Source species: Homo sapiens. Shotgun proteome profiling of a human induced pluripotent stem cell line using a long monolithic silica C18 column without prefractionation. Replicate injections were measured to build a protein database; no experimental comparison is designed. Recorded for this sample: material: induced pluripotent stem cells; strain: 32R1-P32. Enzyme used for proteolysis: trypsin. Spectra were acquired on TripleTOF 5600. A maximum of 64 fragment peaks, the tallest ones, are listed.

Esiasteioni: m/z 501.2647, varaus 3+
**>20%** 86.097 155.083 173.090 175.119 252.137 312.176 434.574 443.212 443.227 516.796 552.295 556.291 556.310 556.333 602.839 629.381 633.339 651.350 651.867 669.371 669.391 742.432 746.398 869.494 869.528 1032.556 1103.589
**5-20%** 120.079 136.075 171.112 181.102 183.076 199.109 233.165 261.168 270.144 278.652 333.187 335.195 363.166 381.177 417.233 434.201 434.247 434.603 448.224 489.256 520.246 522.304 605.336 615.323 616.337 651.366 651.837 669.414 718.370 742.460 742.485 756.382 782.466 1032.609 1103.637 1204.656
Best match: EAPTAYSLLIMHR
Conf.: 99%
Mods: none
Monoisotopic mass: 1500.7759 Da
Precursor mass error: -2.4 ppm
Explained intensity: 42%
Bond coverage: 11 of 12
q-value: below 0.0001
Taxon: Homo sapiens
Marked peaks: 86.097 -> imm. L/I; 136.075 -> imm. Y; 173.090 -> a2; 175.119 -> y1; 183.076 -> b2-18; 270.144 -> a3; 278.652 -> y4^2; 312.176 -> y2; 335.195 -> y5^2; 381.177 -> b4-18; 443.212 -> y3; 516.796 -> y8^2; 552.295 -> y9^2; 556.310 -> y4; 602.839 -> y10^2; 651.350 -> y11^2; 669.391 -> y5; 782.466 -> y6; 869.494 -> y7; 1032.556 -> y8; 1103.589 -> y9; 1204.656 -> y10